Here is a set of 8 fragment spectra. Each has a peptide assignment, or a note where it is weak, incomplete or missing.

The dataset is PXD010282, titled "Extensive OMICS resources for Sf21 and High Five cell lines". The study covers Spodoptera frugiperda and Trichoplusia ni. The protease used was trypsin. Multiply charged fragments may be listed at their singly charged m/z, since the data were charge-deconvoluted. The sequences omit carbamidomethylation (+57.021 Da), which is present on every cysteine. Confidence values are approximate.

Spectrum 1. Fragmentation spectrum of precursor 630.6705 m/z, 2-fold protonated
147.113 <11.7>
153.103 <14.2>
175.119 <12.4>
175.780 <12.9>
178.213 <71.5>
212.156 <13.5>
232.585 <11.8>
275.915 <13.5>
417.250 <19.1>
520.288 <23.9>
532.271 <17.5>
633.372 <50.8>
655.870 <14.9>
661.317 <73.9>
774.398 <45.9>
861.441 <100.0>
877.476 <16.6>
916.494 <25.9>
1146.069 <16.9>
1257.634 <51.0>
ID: no confident match

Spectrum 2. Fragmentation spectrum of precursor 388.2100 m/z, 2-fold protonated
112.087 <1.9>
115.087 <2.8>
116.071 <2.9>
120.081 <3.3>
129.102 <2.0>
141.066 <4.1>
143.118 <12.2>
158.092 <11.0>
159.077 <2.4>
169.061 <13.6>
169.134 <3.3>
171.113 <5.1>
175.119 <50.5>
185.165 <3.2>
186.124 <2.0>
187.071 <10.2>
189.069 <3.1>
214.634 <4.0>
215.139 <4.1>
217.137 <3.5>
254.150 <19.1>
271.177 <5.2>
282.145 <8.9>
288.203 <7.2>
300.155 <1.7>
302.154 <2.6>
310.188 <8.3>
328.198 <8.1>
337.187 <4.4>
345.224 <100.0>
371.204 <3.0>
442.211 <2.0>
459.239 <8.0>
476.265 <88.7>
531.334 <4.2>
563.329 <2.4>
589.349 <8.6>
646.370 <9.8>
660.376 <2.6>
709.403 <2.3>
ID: EGIMGLR
Match probability: 95%
Also possible: n/a
Molecular formula: C32H58N10O10S
Marked peaks:
112.087 <1.9> [Imm-R-NH3]
115.087 <2.8> [none]
116.071 <2.9> [none]
120.081 <3.3> [none]
129.102 <2.0> [none]
141.066 <4.1> [none]
143.118 <12.2> [int. GI-CO]
158.092 <11.0> [y1-NH3]
159.077 <2.4> [a2]
169.061 <13.6> [b2-H2O]
169.134 <3.3> [none]
171.113 <5.1> [int. GI]
175.119 <50.5> [y1]
185.165 <3.2> [none]
186.124 <2.0> [none]
187.071 <10.2> [b2]
189.069 <3.1> [int. MG]
214.634 <4.0> [none]
215.139 <4.1> [none]
217.137 <3.5> [none]
254.150 <19.1> [none]
271.177 <5.2> [y2-NH3]
282.145 <8.9> [b3-H2O]
288.203 <7.2> [y2]
300.155 <1.7> [b3]
302.154 <2.6> [int. GIM]
310.188 <8.3> [none]
328.198 <8.1> [y3-NH3]
337.187 <4.4> [none]
345.224 <100.0> [y3]
371.204 <3.0> [none]
442.211 <2.0> [none]
459.239 <8.0> [y4-NH3]
476.265 <88.7> [y4]
531.334 <4.2> [none]
563.329 <2.4> [none]
589.349 <8.6> [y5]
646.370 <9.8> [y6]
660.376 <2.6> [none]
709.403 <2.3> [none]

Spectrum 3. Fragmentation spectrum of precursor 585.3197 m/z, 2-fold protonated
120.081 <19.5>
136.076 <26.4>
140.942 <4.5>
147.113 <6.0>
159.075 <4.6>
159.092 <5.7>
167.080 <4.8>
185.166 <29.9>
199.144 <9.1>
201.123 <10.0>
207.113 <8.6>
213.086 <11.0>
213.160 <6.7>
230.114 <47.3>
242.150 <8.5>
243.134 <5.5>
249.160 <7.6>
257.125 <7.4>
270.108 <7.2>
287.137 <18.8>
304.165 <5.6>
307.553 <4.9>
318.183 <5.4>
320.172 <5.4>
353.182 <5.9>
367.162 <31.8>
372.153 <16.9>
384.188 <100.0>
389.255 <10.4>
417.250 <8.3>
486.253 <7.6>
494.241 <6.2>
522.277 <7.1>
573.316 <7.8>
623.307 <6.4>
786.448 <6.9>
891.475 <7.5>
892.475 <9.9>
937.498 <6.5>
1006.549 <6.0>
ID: unassigned

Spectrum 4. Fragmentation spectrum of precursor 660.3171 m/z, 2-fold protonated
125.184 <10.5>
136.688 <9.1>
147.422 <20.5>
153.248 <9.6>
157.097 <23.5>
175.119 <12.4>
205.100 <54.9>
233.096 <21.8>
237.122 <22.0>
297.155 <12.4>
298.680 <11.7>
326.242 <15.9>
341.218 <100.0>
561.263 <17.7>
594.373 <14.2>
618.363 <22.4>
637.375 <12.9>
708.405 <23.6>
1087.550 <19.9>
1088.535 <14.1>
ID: TMTYDAPAQPPK
Match probability: 80%
Also possible: n/a
Marked peaks:
125.184 <10.5> [none]
136.688 <9.1> [none]
147.422 <20.5> [none]
153.248 <9.6> [none]
157.097 <23.5> [none]
175.119 <12.4> [none]
205.100 <54.9> [a2]
233.096 <21.8> [b2]
237.122 <22.0> [none]
297.155 <12.4> [int. PAQ]
298.680 <11.7> [none]
326.242 <15.9> [none]
341.218 <100.0> [y3]
561.263 <17.7> [none]
594.373 <14.2> [none]
618.363 <22.4> [none]
637.375 <12.9> [y6]
708.405 <23.6> [y7]
1087.550 <19.9> [y10]
1088.535 <14.1> [none]

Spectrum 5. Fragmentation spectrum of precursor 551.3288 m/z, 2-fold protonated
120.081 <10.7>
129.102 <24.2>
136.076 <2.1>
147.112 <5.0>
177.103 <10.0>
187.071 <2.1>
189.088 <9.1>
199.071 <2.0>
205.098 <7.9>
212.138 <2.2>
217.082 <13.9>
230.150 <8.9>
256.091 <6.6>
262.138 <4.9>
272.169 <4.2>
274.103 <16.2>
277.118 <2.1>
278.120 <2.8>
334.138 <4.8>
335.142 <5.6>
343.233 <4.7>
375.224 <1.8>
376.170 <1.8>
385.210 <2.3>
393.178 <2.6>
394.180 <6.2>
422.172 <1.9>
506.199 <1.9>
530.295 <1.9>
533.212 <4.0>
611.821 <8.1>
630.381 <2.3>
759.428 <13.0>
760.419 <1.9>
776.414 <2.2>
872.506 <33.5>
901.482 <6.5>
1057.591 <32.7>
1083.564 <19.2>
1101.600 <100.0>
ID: TKIEAALIDK
Match probability: 90%
Also possible: n/a
Molecular formula: C49H88N12O16
From protein: Nuclear fragile X mental retardation-interacting protein 1 (LOC113506957, A0A7E5WXN6)
Marked peaks:
120.081 <10.7> [none]
129.102 <24.2> [y1-H2O]
136.076 <2.1> [none]
147.112 <5.0> [y1]
177.103 <10.0> [none]
187.071 <2.1> [none]
189.088 <9.1> [none]
199.071 <2.0> [none]
205.098 <7.9> [none]
212.138 <2.2> [b2-H2O]
217.082 <13.9> [none]
230.150 <8.9> [b2]
256.091 <6.6> [none]
262.138 <4.9> [y2]
272.169 <4.2> [none]
274.103 <16.2> [none]
277.118 <2.1> [none]
278.120 <2.8> [none]
334.138 <4.8> [none]
335.142 <5.6> [none]
343.233 <4.7> [b3]
375.224 <1.8> [y3]
376.170 <1.8> [none]
385.210 <2.3> [none]
393.178 <2.6> [none]
394.180 <6.2> [none]
422.172 <1.9> [none]
506.199 <1.9> [none]
530.295 <1.9> [none]
533.212 <4.0> [none]
611.821 <8.1> [none]
630.381 <2.3> [y6]
759.428 <13.0> [y7]
760.419 <1.9> [none]
776.414 <2.2> [none]
872.506 <33.5> [y8]
901.482 <6.5> [none]
1057.591 <32.7> [none]
1083.564 <19.2> [none]
1101.600 <100.0> [none]

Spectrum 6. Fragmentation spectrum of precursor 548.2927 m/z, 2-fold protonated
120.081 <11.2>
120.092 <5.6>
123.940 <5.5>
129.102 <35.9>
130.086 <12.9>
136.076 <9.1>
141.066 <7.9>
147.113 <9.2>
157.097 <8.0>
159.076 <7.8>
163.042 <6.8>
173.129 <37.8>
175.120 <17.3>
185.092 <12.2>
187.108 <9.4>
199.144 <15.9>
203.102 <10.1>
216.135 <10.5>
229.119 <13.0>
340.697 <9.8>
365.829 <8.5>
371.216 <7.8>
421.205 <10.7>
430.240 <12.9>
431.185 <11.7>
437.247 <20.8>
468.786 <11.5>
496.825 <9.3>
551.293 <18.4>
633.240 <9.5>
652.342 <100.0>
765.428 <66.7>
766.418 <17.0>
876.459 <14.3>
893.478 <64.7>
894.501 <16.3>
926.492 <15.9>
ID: TTQLTNYVR
Match probability: 98%
Also possible: n/a
Molecular formula: C47H78N14O16
From protein: Gastric triacylglycerol lipase-like (LOC113500131, A0A7E5W7L1)
Marked peaks:
120.081 <11.2> [none]
120.092 <5.6> [none]
123.940 <5.5> [none]
129.102 <35.9> [none]
130.086 <12.9> [none]
136.076 <9.1> [Imm-Y]
141.066 <7.9> [none]
147.113 <9.2> [none]
157.097 <8.0> [none]
159.076 <7.8> [none]
163.042 <6.8> [none]
173.129 <37.8> [none]
175.120 <17.3> [y1]
185.092 <12.2> [b2-H2O]
187.108 <9.4> [none]
199.144 <15.9> [none]
203.102 <10.1> [b2]
216.135 <10.5> [none]
229.119 <13.0> [none]
340.697 <9.8> [none]
365.829 <8.5> [none]
371.216 <7.8> [none]
421.205 <10.7> [none]
430.240 <12.9> [none]
431.185 <11.7> [none]
437.247 <20.8> [y3]
468.786 <11.5> [none]
496.825 <9.3> [none]
551.293 <18.4> [y4]
633.240 <9.5> [none]
652.342 <100.0> [y5]
765.428 <66.7> [y6]
766.418 <17.0> [none]
876.459 <14.3> [y7-NH3]
893.478 <64.7> [y7]
894.501 <16.3> [none]
926.492 <15.9> [none]

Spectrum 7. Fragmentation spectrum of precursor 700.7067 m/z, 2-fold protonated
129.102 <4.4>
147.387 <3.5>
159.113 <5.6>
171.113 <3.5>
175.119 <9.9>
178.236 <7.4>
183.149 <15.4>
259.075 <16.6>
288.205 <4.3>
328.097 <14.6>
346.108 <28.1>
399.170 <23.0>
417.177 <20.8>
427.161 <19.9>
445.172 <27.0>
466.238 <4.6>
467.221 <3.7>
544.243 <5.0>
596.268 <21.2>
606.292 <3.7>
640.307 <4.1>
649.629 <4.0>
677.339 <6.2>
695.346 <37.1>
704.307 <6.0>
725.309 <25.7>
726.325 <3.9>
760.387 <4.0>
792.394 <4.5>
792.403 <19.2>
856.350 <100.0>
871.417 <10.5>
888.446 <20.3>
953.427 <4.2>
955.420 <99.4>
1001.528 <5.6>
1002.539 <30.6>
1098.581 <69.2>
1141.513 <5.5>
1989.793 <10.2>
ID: none found

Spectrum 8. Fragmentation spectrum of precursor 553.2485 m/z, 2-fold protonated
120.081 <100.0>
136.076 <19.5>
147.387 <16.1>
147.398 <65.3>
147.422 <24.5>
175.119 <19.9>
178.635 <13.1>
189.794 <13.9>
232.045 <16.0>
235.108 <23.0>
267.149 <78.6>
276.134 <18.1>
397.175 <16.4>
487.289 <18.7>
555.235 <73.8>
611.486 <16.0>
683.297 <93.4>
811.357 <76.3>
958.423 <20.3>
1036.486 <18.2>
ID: FFQQGYCR
Match probability: 95%
Also possible: n/a
Molecular formula: C50H68N14O13S
From protein: Nucleoporin NUP42 (LOC113503862, A0A7E5WM20)
Marked peaks:
120.081 <100.0> [Imm-F]
136.076 <19.5> [Imm-Y]
147.387 <16.1> [none]
147.398 <65.3> [none]
147.422 <24.5> [none]
175.119 <19.9> [y1]
178.635 <13.1> [none]
189.794 <13.9> [none]
232.045 <16.0> [none]
235.108 <23.0> [none]
267.149 <78.6> [a2]
276.134 <18.1> [int. FQ]
397.175 <16.4> [none]
487.289 <18.7> [none]
555.235 <73.8> [y4]
611.486 <16.0> [none]
683.297 <93.4> [y5]
811.357 <76.3> [y6]
958.423 <20.3> [y7]
1036.486 <18.2> [none]